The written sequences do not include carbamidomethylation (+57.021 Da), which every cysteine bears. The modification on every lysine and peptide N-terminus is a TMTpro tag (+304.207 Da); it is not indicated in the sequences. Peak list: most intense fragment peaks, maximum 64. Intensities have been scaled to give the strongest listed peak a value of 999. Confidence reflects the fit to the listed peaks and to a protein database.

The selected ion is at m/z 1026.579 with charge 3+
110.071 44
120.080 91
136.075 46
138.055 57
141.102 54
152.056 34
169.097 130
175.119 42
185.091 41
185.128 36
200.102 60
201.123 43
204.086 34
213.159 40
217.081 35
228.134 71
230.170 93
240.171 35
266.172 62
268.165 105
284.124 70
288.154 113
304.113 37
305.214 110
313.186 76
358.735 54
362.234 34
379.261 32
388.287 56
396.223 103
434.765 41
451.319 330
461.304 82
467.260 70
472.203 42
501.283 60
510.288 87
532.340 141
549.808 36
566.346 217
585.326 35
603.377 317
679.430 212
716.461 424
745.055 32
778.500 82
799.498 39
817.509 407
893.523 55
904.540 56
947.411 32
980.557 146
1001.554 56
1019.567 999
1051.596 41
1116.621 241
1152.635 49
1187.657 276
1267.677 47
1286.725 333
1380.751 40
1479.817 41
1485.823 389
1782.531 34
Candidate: GVAALTSDPAVQAIVLDTASDVLDK
Confidence: 99%
PTMs: only the fixed ones | Theoretical neutral mass: 3076.7153 Da | Matched intensity: 83% | Cleavages seen: 23 of 24 | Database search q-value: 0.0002 | Source protein: Talin-1 (Tln1, P26039) | Measured neutral mass: 3076.715 Da | Residues the ladder does not order: Q12-A13
Annotation: y1 (451.319), y2 (566.346), y3 (679.430), y4 (778.500), y5 (893.523), y6 (980.557), y7 (1051.596), y8 (1152.635), y9 (1267.677), y10 (1380.751), y11 (1479.817), b1 (362.234), b2 (461.304), b3 (532.340), b4 (603.377), b5 (716.461), b6 (817.509), b7 (904.540), b8 (1019.567), b9 (1116.621), b10 (1187.657), b11 (1286.725), b13 (1485.823), b6-H2O (799.498), b8-H2O (1001.554), int. PA-CO (141.102), int. PA (169.097), int. AL (185.128), int. QA (200.102), int. IV (213.159), int. DT (217.081), int. VQ (228.134), int. PAV (268.165), int. DPA (284.124), int. TSD (304.113), int. QAI (313.186), int. PAVQ (396.223), int. PAVQA (467.260), intact tag (305.214)

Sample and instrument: The specimen is from Mus musculus. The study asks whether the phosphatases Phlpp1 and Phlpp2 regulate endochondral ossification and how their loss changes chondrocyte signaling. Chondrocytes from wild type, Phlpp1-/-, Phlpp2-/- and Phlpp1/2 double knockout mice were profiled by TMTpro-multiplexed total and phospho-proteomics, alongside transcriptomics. Conditions of this sample: material: chondrocytes; extract: phosphopeptide enriched (Fe-NTA); fraction: 03. The digestion used trypsin. Instrument of acquisition: Orbitrap Fusion Lumos.